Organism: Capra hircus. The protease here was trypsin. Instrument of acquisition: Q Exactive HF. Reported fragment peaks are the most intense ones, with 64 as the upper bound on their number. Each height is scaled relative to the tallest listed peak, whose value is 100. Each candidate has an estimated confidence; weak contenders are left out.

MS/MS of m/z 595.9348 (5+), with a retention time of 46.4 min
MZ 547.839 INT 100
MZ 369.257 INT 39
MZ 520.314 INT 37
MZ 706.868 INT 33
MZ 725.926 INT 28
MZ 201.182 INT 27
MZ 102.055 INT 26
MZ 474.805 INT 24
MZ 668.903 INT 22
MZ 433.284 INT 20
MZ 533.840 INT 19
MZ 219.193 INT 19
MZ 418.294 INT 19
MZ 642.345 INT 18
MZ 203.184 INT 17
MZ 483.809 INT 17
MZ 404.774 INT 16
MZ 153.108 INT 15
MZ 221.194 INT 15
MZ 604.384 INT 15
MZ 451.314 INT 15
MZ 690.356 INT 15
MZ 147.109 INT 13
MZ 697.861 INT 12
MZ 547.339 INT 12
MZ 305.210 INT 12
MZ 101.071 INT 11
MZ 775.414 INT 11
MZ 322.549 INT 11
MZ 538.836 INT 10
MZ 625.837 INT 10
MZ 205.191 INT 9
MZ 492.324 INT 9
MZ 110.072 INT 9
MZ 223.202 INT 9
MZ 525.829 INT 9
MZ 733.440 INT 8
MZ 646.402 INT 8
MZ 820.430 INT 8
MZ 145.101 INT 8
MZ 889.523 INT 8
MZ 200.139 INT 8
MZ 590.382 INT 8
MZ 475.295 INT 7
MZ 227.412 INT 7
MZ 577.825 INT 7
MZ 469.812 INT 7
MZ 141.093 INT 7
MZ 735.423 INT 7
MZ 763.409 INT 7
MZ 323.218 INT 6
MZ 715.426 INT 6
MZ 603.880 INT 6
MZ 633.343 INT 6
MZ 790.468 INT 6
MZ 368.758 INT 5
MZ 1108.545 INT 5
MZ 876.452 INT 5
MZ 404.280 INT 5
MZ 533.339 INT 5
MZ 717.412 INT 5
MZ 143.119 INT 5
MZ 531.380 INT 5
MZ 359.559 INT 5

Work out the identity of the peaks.
451.314 -> y1 +K[iTRAQ8plex] | 520.314 -> y6 2+ | 577.825 -> y7 2+ +D | 642.345 -> y8 2+ +E | 706.868 -> y9 2+ +E | 763.409 -> y10 2+ +I | 820.430 -> y11 2+ +N | 369.257 -> b1 2+ +[iTRAQ8plex]-K[iTRAQ8plex] | 404.774 -> b2 2+ +A | 433.284 -> b3 2+ +G | 483.809 -> b4 2+ +T | 547.839 -> b5 2+ +Q | 604.384 -> b6 2+ +I | 668.903 -> b7 2+ +E | 725.926 -> b8 2+ +N | 633.343 -> y8-H2O 2+ | 697.861 -> y9-H2O 2+ | 876.452 -> y12-NH3 2+ | 474.805 -> b4-H2O 2+ | 475.295 -> b4-NH3 2+ | 538.836 -> b5-H2O 2+ | 717.412 -> b8-NH3 2+ | 101.071 -> imm(Q) | 102.055 -> imm(E) | 305.210 -> whole tag

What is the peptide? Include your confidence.
[iTRAQ8plex]-K[iTRAQ8plex]AGTQIENIEEDFRDGLK[iTRAQ8plex]
Est. probability: 0.99

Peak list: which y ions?
y1, y6, y7, y8, y9, y10 and y11.

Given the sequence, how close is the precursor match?
From the calculated m/z, 595.9371, an error of -3.9 ppm follows.

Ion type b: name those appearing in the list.
b1, b2, b3, b4, b5, b6, b7 and b8.